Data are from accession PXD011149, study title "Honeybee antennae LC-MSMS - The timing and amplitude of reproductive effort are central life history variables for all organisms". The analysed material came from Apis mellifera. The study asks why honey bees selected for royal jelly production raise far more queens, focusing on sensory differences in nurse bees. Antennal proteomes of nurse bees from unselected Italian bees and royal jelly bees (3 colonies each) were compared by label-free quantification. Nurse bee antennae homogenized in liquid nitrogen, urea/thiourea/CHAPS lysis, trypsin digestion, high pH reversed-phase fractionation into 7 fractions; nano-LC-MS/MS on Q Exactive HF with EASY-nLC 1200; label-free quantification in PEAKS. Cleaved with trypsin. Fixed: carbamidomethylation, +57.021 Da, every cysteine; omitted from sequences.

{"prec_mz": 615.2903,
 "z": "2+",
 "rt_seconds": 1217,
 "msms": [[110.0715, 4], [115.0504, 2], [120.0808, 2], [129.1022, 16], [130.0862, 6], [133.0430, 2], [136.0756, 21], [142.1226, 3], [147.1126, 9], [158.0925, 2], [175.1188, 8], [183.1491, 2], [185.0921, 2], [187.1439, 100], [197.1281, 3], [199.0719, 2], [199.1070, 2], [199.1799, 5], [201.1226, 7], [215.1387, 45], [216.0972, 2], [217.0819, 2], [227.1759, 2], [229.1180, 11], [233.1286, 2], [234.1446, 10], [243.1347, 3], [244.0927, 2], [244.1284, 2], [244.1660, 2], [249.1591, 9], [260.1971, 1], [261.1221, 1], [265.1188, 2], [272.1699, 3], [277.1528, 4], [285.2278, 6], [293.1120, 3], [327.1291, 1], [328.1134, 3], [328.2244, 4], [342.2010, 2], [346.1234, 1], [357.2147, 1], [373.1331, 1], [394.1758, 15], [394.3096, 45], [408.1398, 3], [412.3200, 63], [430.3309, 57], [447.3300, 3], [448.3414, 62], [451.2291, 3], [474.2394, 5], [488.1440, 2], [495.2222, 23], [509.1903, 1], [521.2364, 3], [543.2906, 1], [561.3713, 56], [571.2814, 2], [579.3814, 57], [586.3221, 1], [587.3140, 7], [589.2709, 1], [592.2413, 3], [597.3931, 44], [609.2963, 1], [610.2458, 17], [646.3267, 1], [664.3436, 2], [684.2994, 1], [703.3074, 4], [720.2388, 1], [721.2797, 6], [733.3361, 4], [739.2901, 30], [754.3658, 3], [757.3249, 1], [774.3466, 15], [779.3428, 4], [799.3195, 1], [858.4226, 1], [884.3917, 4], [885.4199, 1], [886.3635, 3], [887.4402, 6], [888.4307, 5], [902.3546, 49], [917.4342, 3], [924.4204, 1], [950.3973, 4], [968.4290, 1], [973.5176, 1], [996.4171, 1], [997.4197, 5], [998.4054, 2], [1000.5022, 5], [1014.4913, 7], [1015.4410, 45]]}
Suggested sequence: TLLYEDTCSK (confidence 99%)
Elemental formula: C52H84N12O20S
Precursor mass error: +1.2 ppm
Share of listed intensity explained: 41%
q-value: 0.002
Organism: Apis mellifera
Neutral mass: 1228.566 Da
Peptide ends: one end was not made by the enzyme
Labelled peaks: 147.1126 y1 +K | 234.1446 y2 +S | 394.1758 y3 +C | 495.2222 y4 +T | 610.2458 y5 +D | 739.2901 y6 +E | 902.3546 y7 +Y | 1015.4410 y8 +L | 215.1387 b2 +TL | 328.2244 b3 +L | 129.1022 y1-H2O | 130.0862 y1-NH3 | 592.2413 y5-H2O | 721.2797 y6-H2O | 997.4197 y8-H2O | 998.4054 y8-NH3 | 197.1281 b2-H2O | 187.1439 a2 | 328.1134 internal EDT-H2O | 346.1234 internal EDT | 408.1398 internal YED | 509.1903 internal YEDT | 133.0430 imm. C(cam) | 136.0756 imm. Y